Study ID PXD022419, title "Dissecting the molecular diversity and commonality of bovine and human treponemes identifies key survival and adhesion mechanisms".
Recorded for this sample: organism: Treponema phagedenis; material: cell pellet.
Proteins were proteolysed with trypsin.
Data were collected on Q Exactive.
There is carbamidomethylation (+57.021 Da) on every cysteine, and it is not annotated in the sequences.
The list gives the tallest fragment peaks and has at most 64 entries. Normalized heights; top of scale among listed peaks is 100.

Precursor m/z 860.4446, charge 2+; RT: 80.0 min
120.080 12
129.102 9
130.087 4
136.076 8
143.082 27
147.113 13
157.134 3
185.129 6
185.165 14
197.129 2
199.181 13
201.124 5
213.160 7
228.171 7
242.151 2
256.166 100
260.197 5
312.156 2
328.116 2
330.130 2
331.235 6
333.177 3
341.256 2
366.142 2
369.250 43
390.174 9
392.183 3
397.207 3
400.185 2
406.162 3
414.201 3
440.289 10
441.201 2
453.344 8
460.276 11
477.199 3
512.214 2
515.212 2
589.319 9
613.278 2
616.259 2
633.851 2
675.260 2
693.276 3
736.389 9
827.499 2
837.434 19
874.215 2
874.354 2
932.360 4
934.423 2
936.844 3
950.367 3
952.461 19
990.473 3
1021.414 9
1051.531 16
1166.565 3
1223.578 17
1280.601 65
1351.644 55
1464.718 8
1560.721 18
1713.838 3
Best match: [Carbamyl]-VIIAGGDVDTFEEAIK (prob. 0.85); alternatively other (prob. 0.15)
Modifications: carbamylation on the N-terminus | Monoisotopic mass: 1718.8727 Da | Explained intensity: 76% | Cleavages seen: 15 of 15 | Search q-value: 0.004 | Measured neutral mass: 1718.875 Da
Peak identities:
* 120.080 = immonium F
* 129.102 = y1-H2O
* 130.087 = y1-NH3
* 143.082 = b1
* 147.113 = y1
* 157.134 = internal IA-CO
* 185.129 = internal IA
* 228.171 = a2
* 242.151 = internal IAG
* 256.166 = b2
* 260.197 = y2
* 330.130 = internal DVD
* 331.235 = y3
* 341.256 = a3
* 369.250 = b3
* 406.162 = internal FEE
* 440.289 = b4
* 460.276 = y4
* 477.199 = internal FEEA
* 589.319 = y5
* 736.389 = y6
* 837.434 = y7
* 952.461 = y8
* 1051.531 = y9
* 1166.565 = y10
* 1223.578 = y11
* 1280.601 = y12
* 1351.644 = y13
* 1464.718 = y14